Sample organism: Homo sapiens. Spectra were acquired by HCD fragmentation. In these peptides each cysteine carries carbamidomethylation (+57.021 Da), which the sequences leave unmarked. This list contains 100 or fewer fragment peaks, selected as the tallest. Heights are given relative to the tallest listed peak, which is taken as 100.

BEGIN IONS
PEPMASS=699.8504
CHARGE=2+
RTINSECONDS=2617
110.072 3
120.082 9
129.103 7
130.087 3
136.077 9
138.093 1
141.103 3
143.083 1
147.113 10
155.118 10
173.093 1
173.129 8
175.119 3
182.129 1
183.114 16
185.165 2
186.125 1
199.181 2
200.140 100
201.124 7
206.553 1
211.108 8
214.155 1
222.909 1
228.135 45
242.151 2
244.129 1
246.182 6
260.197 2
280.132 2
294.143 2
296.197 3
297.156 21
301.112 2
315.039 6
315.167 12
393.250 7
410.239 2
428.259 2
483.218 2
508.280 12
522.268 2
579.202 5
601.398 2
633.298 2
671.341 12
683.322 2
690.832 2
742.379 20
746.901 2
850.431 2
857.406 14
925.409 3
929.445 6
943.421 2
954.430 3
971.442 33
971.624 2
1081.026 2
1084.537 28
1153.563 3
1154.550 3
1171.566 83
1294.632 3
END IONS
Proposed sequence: NLSLNDAYDFVK, 99%
Formula: C63H95N15O21; Bond coverage: 10 of 11; Precursor neutral mass: 1397.686 Da
Ions assigned:
120.082	immonium F
129.103	y1-H2O
130.087	y1-NH3
136.077	immonium Y
147.113	y1
173.129	LS-CO internal
183.114	LS-H2O internal
200.140	a2
201.124	LS internal
211.108	b2-NH3
228.135	b2
246.182	y2
297.156	b3-H2O
315.167	b3
393.250	y3
410.239	b4-H2O
508.280	y4
671.341	y5
742.379	y6
857.406	y7
954.430	y8-NH3
971.442	y8
1084.537	y9
1153.563	y10-H2O
1171.566	y10